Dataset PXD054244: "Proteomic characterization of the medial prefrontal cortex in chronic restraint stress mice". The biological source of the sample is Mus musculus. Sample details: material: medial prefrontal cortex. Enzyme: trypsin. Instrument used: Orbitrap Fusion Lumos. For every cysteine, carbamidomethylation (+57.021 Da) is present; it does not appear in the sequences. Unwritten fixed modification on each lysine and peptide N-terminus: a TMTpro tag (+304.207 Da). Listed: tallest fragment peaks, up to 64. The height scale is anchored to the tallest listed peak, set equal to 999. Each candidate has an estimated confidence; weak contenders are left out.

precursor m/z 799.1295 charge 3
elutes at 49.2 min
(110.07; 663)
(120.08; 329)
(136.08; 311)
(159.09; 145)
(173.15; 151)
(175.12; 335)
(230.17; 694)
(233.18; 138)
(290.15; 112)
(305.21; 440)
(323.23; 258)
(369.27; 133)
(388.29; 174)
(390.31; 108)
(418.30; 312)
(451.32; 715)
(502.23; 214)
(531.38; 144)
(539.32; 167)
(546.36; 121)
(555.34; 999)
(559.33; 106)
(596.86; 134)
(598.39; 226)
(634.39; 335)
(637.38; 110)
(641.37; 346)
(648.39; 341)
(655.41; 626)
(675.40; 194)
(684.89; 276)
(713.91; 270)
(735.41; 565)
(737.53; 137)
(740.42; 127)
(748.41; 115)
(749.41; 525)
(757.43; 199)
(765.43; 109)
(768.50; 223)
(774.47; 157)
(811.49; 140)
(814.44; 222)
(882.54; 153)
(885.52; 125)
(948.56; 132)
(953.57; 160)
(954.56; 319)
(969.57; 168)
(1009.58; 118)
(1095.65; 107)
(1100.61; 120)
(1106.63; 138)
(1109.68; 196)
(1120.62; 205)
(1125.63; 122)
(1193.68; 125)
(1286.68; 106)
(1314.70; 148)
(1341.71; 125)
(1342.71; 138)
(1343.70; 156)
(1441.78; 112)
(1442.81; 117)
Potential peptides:
* KVASDWMSNLGFK 0.99
Mods: only the fixed ones; Theoretical neutral mass: 2394.3551 Da; Error: +4.8 ppm; Explained intensity: 38%; Backbone bonds with an ion: 9 of 12; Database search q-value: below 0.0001; Source protein: Formin-like protein 1 (Fmnl1, Q9JL26); Protein's organism: Mus musculus; Residues the ladder does not order: V2-D5
Fragment assignments:
immonium F 120.08
immonium W 159.09
intact tag 305.21
b1^2+ 369.27
y1 451.32
b5^2+ 555.34
y2 598.39
b6^2+ 648.39
y3 655.41
b7^2+ 713.91
b1 737.53
b8-H2O^2+ 748.41
b8^2+ 757.43
y4 768.50
b9^2+ 814.44
y5 882.54
y6 969.57
y7 1100.61
b5 1109.68
y8 1286.68